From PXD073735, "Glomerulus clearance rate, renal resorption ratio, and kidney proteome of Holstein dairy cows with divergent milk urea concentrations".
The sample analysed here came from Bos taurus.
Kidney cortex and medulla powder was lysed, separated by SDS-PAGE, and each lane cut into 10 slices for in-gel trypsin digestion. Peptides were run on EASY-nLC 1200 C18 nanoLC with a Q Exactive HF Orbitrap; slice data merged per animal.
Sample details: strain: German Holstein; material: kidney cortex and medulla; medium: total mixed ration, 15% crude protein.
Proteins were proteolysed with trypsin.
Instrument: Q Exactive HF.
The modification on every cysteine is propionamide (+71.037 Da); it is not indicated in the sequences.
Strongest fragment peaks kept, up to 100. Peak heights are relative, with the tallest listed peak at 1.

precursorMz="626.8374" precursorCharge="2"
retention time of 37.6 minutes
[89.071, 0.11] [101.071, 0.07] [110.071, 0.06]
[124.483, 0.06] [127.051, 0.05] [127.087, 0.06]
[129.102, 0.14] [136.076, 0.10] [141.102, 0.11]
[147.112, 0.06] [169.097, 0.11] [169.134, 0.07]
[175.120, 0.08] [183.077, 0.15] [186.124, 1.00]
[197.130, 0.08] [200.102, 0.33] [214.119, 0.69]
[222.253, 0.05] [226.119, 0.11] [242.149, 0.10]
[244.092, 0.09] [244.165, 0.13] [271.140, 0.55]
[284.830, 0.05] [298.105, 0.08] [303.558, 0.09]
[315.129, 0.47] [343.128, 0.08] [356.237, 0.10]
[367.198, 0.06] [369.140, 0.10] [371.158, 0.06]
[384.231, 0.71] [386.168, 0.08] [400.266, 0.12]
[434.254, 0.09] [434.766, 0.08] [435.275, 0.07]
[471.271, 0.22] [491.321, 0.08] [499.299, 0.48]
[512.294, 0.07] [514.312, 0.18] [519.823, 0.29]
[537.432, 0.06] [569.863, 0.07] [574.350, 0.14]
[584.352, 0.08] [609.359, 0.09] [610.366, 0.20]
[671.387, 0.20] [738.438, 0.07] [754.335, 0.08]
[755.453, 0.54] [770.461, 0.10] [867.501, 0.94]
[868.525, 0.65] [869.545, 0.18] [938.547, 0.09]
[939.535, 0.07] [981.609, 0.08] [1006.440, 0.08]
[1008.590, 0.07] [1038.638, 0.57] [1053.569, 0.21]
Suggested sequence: AQDAPVSLPQAR
Match confidence: confident
Formula: C53H89N17O18; Calculated monoisotopic mass: 1251.6571 Da; Precursor mass error: +2.5 ppm; Matched intensity: 26%; Backbone bonds with an ion: 8 of 11; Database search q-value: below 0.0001; Protein: Nestin (NES, A0AAA9SDR8); Taxon: Bos taurus; Measured neutral mass: 1251.660 Da; Order taken from the database: A1-Q2, P9-A11
Marked peaks:
175.120,y(1)+
471.271,y(4)+
584.352,y(5)+
671.387,y(6)+
770.461,y(7)+
867.501,y(8)+
434.254,y(8)++
938.547,y(9)+
1053.569,y(10)+
200.102,b(2)+
315.129,b(3)+
386.168,b(4)+
183.077,b(2)-NH3+
298.105,b(3)-NH3+
369.140,b(4)-NH3+
101.071,Imm-Q